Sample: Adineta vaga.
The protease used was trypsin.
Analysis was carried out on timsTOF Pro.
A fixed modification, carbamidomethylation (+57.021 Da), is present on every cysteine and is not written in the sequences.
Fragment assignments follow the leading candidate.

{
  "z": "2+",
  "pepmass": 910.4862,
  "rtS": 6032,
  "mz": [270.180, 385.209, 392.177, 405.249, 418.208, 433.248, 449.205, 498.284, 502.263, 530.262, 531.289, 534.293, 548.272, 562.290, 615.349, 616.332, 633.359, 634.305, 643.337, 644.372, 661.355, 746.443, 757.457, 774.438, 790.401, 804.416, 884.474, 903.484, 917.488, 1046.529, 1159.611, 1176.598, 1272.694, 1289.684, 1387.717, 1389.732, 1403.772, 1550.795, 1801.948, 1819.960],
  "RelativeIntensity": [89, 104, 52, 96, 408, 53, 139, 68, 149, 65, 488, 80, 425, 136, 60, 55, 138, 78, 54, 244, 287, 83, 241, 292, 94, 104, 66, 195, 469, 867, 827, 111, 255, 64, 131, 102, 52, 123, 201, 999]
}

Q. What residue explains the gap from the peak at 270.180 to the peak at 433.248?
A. Gap of 163.068 observed, consistent with residue mass 163.063 for tyrosine (Y).

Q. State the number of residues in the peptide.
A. Length: 15 residues.

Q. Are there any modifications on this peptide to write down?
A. The answer is no.

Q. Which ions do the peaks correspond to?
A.
y3 418.208
y4 531.289
y5 644.372
y6 757.457
y7 917.488
y8 1046.529
y9 1159.611
y10 1272.694
y11 1387.717
y12 1550.795
b3 270.180
b4 433.248
b5 548.272
b6 661.355
b7 774.438
b8 903.484
b10 1176.598
b11 1289.684
b5-H2O 530.262
a4 405.249
a6 633.359
a7 746.443
precursor 1819.960
int. GLYD 449.205

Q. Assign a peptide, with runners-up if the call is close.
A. VGLYDILECLLINER
How sure: confident

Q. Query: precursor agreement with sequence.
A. m/z calculated: 910.4848. Resulting error: +1.6 ppm.

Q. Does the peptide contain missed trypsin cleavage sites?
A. None present.

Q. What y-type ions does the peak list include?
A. y3, y4, y5, y6, y7, y8, y9, y10, y11 and y12.